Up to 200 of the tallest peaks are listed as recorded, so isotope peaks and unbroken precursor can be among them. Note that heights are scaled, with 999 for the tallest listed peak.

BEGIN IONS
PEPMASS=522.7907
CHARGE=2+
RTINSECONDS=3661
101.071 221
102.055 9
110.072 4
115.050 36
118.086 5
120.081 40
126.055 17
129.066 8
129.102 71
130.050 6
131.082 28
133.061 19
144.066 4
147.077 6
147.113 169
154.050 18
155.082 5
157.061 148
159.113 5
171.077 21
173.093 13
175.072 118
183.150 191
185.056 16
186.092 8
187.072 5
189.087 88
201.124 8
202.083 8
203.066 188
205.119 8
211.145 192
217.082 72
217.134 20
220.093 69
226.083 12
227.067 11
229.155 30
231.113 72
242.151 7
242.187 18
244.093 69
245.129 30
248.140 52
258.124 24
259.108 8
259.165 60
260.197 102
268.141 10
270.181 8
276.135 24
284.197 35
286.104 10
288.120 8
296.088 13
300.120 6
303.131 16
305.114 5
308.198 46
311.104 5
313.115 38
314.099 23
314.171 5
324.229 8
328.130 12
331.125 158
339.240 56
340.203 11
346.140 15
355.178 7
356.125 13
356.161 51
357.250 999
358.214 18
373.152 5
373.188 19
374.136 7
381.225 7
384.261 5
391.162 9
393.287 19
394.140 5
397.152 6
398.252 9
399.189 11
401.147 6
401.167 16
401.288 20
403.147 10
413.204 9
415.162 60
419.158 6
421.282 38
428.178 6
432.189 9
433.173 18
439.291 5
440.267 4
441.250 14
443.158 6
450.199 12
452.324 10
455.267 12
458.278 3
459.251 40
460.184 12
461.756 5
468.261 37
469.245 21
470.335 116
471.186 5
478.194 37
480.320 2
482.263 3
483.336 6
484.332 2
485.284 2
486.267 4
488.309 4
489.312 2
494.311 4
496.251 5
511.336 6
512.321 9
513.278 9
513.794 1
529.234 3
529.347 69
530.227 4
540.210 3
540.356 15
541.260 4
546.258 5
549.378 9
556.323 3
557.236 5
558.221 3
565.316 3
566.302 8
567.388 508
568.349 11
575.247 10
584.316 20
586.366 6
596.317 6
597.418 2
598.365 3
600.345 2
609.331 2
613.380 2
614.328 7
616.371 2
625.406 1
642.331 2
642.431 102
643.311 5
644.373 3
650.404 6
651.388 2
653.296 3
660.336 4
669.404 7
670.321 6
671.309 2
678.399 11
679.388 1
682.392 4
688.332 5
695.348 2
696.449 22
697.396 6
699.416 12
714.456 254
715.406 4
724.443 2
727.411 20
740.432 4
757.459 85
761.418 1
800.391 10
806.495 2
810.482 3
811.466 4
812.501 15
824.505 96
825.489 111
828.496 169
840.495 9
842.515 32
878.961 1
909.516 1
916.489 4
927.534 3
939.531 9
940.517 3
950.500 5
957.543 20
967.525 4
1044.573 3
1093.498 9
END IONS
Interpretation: SDQFPLPLK [0.99]
Modifications: none; Monoisotopic mass: 1043.5651 Da; Error: +1.6 ppm; Share of listed intensity explained: 65%; Protein's organism: Homo sapiens; Observed mass: 1043.567 Da
Fragment assignments: {"357.250": "y(3)+", "567.388": "y(5)+", "714.456": "y(6)+", "101.071": "immonium Q", "211.145": "PL internal", "183.150": "PL-CO internal", "203.066": "b(2)+", "147.113": "y(1)+", "331.125": "b(3)+", "175.072": "a(2)+", "470.335": "y(4)+", "825.489": "y(7)-NH3+", "260.197": "y(2)+", "129.102": "y(1)-H2O+", "244.093": "DQ internal", "339.240": "y(3)-H2O+", "248.140": "QF-CO internal", "308.198": "PLP internal", "120.081": "immonium F", "313.115": "b(3)-H2O+", "421.282": "PLPL internal", "478.194": "b(4)+", "284.197": "y(5)++", "842.515": "y(7)+", "245.129": "FP internal", "276.135": "QF internal", "314.099": "b(3)-NH3+", "957.543": "y(8)+", "217.134": "FP-CO internal", "373.188": "QFP internal", "358.214": "FPL internal", "242.187": "y(2)-H2O+", "185.056": "b(2)-H2O+", "303.131": "a(3)+", "460.184": "b(4)-H2O+", "450.199": "a(4)+", "455.267": "FPLP internal", "452.324": "y(4)-H2O+", "575.247": "b(5)+", "939.531": "y(8)-H2O+", "391.162": "DQF internal", "324.229": "LPL internal", "670.321": "b(6)-H2O+", "557.236": "b(5)-H2O+", "688.332": "b(6)+", "660.336": "a(6)+", "940.517": "y(8)-NH3+", "1044.573": "parent+", "558.221": "b(5)-NH3+", "671.309": "b(6)-NH3+"}

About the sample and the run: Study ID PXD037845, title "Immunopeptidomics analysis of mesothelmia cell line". Organism(s): Homo sapiens. The peptides under study were measured in the absence of a protease digestion step. The measurements were made on Orbitrap Fusion.